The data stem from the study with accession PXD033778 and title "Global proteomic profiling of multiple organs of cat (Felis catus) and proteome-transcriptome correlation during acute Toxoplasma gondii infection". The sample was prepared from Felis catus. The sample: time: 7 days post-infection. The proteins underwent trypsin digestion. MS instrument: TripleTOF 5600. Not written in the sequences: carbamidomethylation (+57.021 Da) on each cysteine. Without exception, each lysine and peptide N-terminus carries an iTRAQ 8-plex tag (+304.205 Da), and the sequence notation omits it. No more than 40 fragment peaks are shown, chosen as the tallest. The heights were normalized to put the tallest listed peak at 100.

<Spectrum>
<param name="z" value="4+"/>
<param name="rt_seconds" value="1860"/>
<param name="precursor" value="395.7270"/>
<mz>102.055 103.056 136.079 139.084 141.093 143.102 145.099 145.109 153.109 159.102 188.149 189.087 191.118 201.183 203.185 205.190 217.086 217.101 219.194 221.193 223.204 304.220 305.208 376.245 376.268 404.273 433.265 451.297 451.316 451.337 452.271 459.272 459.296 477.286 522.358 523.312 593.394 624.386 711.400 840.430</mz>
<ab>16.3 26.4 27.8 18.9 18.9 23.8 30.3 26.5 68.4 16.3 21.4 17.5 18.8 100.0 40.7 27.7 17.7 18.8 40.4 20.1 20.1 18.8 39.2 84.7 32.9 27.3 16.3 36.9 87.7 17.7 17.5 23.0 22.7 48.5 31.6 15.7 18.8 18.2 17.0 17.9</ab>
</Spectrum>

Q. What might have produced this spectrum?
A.
  ATFSEFAAK [confident]

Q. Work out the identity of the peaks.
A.
ion	m/z
Imm-E	102.055
b1	376.245
y1	451.316
y2	522.358
y3	593.394
b4	711.400
b5	840.430

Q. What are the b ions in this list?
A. b1, b4 and b5.

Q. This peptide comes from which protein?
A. Transcription elongation regulator 1 (TCERG1, A0ABI7YSV4), residues 741 to 749.

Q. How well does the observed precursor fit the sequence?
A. That is an error of -4.9 ppm, since the calculated m/z is 395.7290.